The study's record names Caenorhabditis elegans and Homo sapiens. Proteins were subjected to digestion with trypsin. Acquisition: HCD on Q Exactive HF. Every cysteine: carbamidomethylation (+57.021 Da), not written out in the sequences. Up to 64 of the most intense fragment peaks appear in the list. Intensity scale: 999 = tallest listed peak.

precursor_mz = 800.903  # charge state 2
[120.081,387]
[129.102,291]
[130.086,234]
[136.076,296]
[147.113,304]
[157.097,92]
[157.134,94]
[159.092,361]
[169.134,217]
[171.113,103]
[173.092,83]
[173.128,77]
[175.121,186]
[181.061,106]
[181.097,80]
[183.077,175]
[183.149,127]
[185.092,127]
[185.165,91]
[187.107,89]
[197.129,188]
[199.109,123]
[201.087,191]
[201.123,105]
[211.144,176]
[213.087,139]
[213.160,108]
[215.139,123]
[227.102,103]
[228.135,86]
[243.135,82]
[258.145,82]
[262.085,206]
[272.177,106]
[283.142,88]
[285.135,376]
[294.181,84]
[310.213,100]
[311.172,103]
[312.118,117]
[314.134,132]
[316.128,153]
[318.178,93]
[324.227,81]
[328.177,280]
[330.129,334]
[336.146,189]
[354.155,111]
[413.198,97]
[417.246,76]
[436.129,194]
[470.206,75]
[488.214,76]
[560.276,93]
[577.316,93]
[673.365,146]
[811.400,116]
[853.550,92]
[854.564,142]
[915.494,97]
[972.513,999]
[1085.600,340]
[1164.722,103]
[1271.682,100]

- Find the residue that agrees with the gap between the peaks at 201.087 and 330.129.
  The difference is 129.042, which corresponds to glutamate (E), residue mass 129.043.

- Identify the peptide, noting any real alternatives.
  EAEWIGLELNEAAR, 99%

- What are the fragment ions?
  y9 = 972.513 | imm W = 159.092 | y10 = 1085.600 | b3 = 330.129 | b2 = 201.087 | y1 = 175.121 | b2-H2O = 183.077 | y6 = 673.365 | b3-H2O = 312.118 | y11 = 1271.682 | y8 = 915.494 | y5 = 560.276 | a2 = 173.092

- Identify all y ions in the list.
  y1, y5, y6, y8, y9, y10 and y11.

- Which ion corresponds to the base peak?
  m/z 972.513 corresponds to y9, i.e. the last 9 residues (GLELNEAAR), charge 1+.

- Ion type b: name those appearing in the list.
  b2 and b3.